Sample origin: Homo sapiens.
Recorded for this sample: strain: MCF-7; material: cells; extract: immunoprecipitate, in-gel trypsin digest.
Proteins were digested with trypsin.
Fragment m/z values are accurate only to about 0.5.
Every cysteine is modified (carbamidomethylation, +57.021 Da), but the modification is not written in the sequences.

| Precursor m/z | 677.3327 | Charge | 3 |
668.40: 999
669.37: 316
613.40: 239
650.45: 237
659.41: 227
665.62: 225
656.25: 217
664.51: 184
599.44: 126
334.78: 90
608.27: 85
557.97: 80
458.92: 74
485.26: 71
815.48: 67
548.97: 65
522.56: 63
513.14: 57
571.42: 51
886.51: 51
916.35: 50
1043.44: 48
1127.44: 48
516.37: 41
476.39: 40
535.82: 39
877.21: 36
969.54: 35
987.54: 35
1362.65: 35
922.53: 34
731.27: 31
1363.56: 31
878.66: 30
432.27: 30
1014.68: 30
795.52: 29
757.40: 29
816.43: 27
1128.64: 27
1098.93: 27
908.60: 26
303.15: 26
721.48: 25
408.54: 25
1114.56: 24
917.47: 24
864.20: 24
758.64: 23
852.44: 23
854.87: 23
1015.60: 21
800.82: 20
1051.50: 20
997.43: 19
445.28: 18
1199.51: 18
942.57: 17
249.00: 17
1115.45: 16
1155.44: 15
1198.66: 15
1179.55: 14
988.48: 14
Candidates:
  YRQTVM(+15.99)FTATM(+15.99)PPAVER - secure
Calculated monoisotopic mass: 2028.9761 Da | Precursor error: +0.1 ppm | Matched intensity: 53% | Species: Homo sapiens | Neutral mass: 2028.976 Da | Residues whose order the peaks leave open: Y1-M6, F7-T8, P13-V15, E16-R17
Peak annotations: [(303.15, "b(2)-NH3"), (334.78, "y(6) 2+"), (458.92, "y(8) 2+"), (557.97, "b(9) 2+"), (571.42, "y(5)"), (599.44, "b(10)-H2O 2+"), (608.27, "b(10) 2+"), (650.45, "y(6)-H2O"), (668.40, "y(6)"), (669.37, "y(6) iso1"), (795.52, "b(6)"), (815.48, "y(7)"), (816.43, "y(7) iso1"), (864.20, "b(15) 2+"), (916.35, "y(8)"), (917.47, "y(8) iso1"), (987.54, "y(9)"), (988.48, "y(9) iso1"), (1043.44, "b(8)"), (1114.56, "b(9)"), (1115.45, "b(9) iso1"), (1362.65, "b(11)"), (1363.56, "b(11) iso1")]